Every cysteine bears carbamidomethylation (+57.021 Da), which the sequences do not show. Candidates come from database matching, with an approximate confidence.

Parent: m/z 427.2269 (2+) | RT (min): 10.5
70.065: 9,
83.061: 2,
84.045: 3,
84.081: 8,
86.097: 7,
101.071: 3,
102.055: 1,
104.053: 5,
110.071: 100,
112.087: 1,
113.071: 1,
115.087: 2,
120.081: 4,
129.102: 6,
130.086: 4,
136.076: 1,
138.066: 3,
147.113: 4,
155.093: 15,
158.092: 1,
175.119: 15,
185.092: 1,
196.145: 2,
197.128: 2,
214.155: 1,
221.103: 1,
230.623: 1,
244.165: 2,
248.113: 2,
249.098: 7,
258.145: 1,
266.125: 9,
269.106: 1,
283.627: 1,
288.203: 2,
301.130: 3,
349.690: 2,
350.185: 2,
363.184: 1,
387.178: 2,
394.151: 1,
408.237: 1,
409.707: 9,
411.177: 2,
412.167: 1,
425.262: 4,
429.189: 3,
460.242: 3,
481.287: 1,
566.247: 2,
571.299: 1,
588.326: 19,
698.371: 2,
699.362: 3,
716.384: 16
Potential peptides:
* HGANWLR, 0.65
* HGNAWLR, 0.10
The peaks leave doubt about the order of one residue pair.
Assignments, taking the likeliest candidate: 175.119 (y1); 288.203 (y2); 588.326 (y4); 716.384 (y6); 266.125 (b3); 566.247 (b5); 283.627 (b5 2+); 158.092 (y1-NH3); 571.299 (y4-NH3); 699.362 (y6-NH3); 350.185 (y6-NH3 2+); 248.113 (b3-H2O); 301.130 (internal NW); 429.189 (internal GANW); 86.097 (imm L/I); 110.071 (imm H); 112.087 (imm R-NH3)

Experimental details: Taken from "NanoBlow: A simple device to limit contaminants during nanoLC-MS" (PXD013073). The sample was sourced from Mus musculus. Conditions of this sample: material: brain tryptic digest; dose: 500 ng peptide injected. Enzyme used for proteolysis: trypsin. Instrument = Q Exactive; fragmentation = HCD.